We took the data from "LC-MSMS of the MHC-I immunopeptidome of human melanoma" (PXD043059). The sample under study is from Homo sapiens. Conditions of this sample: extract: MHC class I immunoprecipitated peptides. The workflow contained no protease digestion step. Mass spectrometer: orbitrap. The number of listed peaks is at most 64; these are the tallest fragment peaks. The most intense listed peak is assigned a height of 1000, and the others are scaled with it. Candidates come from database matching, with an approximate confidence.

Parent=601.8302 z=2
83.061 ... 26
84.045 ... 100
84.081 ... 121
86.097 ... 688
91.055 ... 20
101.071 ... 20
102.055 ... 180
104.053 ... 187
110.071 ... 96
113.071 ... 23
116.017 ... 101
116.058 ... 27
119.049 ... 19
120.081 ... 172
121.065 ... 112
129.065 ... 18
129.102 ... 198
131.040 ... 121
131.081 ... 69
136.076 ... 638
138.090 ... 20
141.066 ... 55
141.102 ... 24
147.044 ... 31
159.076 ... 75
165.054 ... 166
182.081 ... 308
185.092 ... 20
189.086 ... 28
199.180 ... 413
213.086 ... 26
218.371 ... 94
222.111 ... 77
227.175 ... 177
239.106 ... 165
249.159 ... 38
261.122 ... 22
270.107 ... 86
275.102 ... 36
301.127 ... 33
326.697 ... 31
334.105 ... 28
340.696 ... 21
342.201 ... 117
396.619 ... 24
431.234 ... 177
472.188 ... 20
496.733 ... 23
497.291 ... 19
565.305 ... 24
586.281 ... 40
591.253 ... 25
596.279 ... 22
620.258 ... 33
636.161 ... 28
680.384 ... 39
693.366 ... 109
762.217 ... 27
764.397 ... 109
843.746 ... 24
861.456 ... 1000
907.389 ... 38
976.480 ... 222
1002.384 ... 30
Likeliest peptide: LLDPAQRNLY
Confidence in the match: 99%
Mods: none; Molecular formula: C54H87N15O16; Monoisotopic mass: 1201.6455 Da; Precursor mass error: +0.3 ppm; Share of listed intensity explained: 59%; Bond coverage: 6 of 9; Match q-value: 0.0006; Neutral mass: 1201.646 Da; Order not shown by the fragments: R7-L9
Fragment annotation: 182.081 y1, 565.305 y4, 693.366 y5, 764.397 y6, 861.456 y7, 431.234 y7++, 976.480 y8, 227.175 b2, 342.201 b3, 199.180 a2, 185.092 internal-DP-CO, 213.086 internal-DP, 680.384 internal-PAQRNL, 84.045 imm. Q-NH3, 86.097 imm. L/I, 101.071 imm. Q, 136.076 imm. Y